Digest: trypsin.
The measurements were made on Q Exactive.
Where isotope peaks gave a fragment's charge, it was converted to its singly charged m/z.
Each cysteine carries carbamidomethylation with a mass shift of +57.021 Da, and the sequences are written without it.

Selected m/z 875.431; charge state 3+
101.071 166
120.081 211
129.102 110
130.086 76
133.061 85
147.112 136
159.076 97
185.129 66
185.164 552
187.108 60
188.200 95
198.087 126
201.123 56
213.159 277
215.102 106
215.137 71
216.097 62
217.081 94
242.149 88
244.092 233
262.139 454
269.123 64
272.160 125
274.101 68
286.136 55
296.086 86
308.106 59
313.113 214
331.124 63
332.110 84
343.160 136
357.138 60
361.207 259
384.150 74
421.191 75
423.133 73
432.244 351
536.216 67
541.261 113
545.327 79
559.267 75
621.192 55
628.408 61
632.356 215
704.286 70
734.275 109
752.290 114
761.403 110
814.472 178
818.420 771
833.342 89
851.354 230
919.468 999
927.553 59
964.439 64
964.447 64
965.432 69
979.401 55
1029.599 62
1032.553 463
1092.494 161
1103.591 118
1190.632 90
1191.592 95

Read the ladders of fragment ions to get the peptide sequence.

The precursor appears at m/z 875.431 with charge 3+; its neutral mass is 2623.271 Da.

y fragments, read from the C-terminus, starting with one water and one proton (19.018):
y1 147.112: +128.094 = K
y2 262.139: +115.027 = D
y3 361.207: +99.068 = V
y4 432.244: +71.037 = A
y5 545.327: +113.083 = L/I
y6 632.356: +87.029 = S
y7 761.403: +129.047 = E
y8 818.420: +57.017 = G
y9 919.468: +101.048 = T
y10 1032.553: +113.085 = L/I
y11 1103.591: +71.038 = A
y12 1190.632: +87.041 = S
The last y ion falls 1433.65 short of MH+, which corresponds to a gap, not read here

b series, read from the N-terminus, beginning at a proton (1.007):
b2 213.159: +212.152 = possibly L/I + V
b? 704.286: +491.127 = a gap, not read here
b? 851.354: +147.068 = F
b? 964.447: +113.093 = L/I
b? 1092.494: +128.047 = Q

Between the cleavages of b 1092.494 and y 1190.632, by the precursor mass: 342.16 = a gap, not read here

Putting the steps together: [gap 212.152][gap 491.127]FLQ[gap 342.16]SALTGESLAVDK. This is not a full sequence. Any L could be I.

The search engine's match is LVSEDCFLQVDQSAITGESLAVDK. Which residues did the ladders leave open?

212.152: LV, 212.152 by calculation
491.127: SEDC[+57.0215], 491.132 by calculation
342.16: VDQ, 342.154 by calculation
Calculated mass 2623.269 Da; observed 2623.271 Da.

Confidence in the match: almost certain
Fragment annotation:
y1+: 147.112
y2+: 262.139
y3+: 361.207
y4+: 432.244
y5+: 545.327
y6+: 632.356
y7+: 761.403
y8+: 818.420
y9+: 919.468
y10+: 1032.553
y11+: 1103.591
y12+: 1190.632
b2+: 213.159
b6+: 704.286
b7+: 851.354
b8+: 964.447
b9+: 1092.494
y1-H2O+: 129.102
y1-NH3+: 130.086
b7-H2O+: 833.342
a2+: 185.164
int SA: 159.076
int AI: 185.129
int VS: 187.108
int QS-H2O: 198.087
int SL: 201.123
int VD: 215.102
int IT: 215.137
int QS: 216.097
int SE: 217.081
int LQ: 242.149
int DQ: 244.092
int SAI: 272.160
int GES: 274.101
int CF: 308.106
int DQS-H2O: 313.113
int DQS: 331.124
int SED: 332.110
int QVD: 343.160
int CFL: 421.191
int DCF: 423.133
int DCFL: 536.216
Q immonium: 101.071
F immonium: 120.081